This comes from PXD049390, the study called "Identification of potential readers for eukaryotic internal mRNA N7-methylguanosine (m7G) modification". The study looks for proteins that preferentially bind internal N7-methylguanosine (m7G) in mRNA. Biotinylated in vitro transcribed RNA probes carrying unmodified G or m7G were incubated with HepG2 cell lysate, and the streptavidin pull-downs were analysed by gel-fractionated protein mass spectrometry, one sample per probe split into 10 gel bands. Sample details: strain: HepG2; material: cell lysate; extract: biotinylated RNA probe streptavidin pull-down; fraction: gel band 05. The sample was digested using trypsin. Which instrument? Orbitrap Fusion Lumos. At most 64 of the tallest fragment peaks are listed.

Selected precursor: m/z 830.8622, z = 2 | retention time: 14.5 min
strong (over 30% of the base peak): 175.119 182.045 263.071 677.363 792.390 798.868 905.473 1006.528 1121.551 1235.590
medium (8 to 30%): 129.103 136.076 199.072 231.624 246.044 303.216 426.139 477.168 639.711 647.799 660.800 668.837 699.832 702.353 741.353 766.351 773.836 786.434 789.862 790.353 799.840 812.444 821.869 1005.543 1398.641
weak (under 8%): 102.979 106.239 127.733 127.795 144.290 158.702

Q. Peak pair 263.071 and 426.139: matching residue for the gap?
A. Taking the difference yields 163.068, in agreement with tyrosine (Y), residue mass 163.063.

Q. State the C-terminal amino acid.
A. Arginine, symbol R.

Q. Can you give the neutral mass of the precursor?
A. Mass (neutral) 1659.710 Da, computed as (m/z − 1.00728) × 2.

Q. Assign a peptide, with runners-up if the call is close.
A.
* DM[Oxidation]YNDTLN[Deamidated]GSTEKR 99%

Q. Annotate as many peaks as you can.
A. 136.076 is Y immonium; 175.119 is y1; 199.072 is b2-CH4SO; 263.071 is b2; 303.216 is y2; 426.139 is b3; 677.363 is y6; 699.832 is y12²⁺; 792.390 is y7; 798.868 is prec-CH4SO²⁺; 821.869 is prec-H2O²⁺; 905.473 is y8; 1006.528 is y9; 1121.551 is y10; 1235.590 is y11; 1398.641 is y12

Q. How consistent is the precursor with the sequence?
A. The theoretical value, m/z 830.8596, yields a relative error of +3.1 ppm.

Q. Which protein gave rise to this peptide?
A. KH domain-containing RNA-binding protein QKI (QKI, Q96PU8), residues 55 to 68.